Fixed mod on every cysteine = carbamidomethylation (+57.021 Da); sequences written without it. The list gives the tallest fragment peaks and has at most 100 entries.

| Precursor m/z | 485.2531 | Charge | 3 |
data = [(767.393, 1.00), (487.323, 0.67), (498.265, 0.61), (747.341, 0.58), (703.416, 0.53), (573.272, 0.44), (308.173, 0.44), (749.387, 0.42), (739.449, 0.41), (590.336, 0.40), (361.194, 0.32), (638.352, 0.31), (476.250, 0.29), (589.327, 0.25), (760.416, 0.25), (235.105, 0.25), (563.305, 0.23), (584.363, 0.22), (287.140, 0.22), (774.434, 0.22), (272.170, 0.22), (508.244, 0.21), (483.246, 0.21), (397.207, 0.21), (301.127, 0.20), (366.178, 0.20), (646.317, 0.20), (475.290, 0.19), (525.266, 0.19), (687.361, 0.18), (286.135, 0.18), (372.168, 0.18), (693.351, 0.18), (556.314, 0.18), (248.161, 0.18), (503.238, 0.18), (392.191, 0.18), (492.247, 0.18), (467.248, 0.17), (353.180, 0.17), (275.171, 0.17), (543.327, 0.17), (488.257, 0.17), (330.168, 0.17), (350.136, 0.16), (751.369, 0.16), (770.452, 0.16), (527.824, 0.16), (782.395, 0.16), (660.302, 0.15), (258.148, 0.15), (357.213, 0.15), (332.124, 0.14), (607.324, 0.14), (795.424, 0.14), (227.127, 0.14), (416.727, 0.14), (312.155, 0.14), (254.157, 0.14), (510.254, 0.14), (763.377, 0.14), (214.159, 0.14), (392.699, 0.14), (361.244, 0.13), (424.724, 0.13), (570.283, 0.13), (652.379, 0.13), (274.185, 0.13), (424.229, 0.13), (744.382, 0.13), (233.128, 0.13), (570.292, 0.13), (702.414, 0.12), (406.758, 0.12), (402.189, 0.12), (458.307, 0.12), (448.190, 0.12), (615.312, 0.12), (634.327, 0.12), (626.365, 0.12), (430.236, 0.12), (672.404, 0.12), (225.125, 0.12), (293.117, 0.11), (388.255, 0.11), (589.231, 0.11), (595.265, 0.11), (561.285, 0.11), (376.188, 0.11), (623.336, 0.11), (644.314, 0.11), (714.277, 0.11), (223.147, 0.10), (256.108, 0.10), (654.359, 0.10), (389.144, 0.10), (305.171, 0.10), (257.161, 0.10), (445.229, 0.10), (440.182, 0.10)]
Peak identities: y7 767.393 | b3 308.173 | y7-18 749.387 | y5 563.305 | b6 687.361 | y6-17 693.351 | y2 248.161 | y3 361.244 | b7 744.382 | y11^2 623.336 | b4 445.229
First choice: AHVHELGFSDLTK - 99%
Modified residues: none | Theoretical neutral mass: 1452.7361 Da | Matched intensity: 16% | Neutral mass: 1452.737 Da | Peptide ends: one end was not made by the enzyme | Residues the ladder does not order: A1-H2, E5-L6, S9-D10, T12-K13

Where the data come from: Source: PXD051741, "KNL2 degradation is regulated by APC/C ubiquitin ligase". Sampled organism(s): Arabidopsis thaliana. Sample details: extract: IgG bead affinity purification, in-gel tryptic digest. For digestion, trypsin was used. Analysis was carried out on maXis.